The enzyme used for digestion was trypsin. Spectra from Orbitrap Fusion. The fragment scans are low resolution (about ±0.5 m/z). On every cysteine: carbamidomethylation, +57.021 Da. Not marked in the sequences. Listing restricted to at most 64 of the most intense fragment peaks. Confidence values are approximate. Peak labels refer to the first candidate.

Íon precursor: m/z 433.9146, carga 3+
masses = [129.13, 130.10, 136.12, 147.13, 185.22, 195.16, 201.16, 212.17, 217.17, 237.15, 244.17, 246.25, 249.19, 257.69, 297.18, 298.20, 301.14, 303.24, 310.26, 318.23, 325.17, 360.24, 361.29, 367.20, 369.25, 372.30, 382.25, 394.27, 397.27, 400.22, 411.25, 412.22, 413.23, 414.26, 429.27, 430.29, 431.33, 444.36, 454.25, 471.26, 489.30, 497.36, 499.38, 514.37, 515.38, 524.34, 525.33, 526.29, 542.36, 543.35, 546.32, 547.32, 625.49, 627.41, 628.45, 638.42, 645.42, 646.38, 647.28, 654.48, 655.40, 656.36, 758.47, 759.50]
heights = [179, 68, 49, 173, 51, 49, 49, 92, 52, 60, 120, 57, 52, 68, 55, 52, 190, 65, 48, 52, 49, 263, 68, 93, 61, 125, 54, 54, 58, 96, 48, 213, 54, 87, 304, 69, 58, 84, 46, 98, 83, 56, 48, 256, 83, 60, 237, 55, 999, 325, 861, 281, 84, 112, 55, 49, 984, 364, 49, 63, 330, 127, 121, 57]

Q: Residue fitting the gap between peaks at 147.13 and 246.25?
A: It works out to 99.12, which fits valine (V) (residue mass 99.07).

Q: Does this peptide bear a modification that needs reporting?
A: No modifications to list.

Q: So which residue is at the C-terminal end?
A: The residue is lysine (K).

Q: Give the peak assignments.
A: 129.13 [y1-H2O], 147.13 [y1], 246.25 [y2], 301.14 [b3], 303.24 [y3], 360.24 [y4], 361.29 [y4 isotope], 411.25 [b4-H2O], 412.22 [b4-NH3], 413.23 [b4-NH3 isotope], 429.27 [b4], 430.29 [b4 isotope], 489.30 [y5], 499.38 [b10 2+], 514.37 [a5], 524.34 [b5-H2O], 525.33 [b5-NH3], 526.29 [b5-NH3 isotope], 542.36 [b5], 543.35 [b5 isotope], 546.32 [y6], 547.32 [y6 isotope], 627.41 [y7-H2O or a6], 638.42 [b6-NH3], 645.42 [y7], 646.38 [y7 isotope], 655.40 [b6], 656.36 [b6 isotope], 758.47 [y8], 759.50 [y8 isotope]

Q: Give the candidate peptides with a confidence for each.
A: KGDQIIVGEGGVK
ID confidence: very high

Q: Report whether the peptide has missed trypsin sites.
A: Total missed: 1 (after K1).

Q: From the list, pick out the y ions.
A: y1, y2, y3, y4, y5, y6, y7 and y8.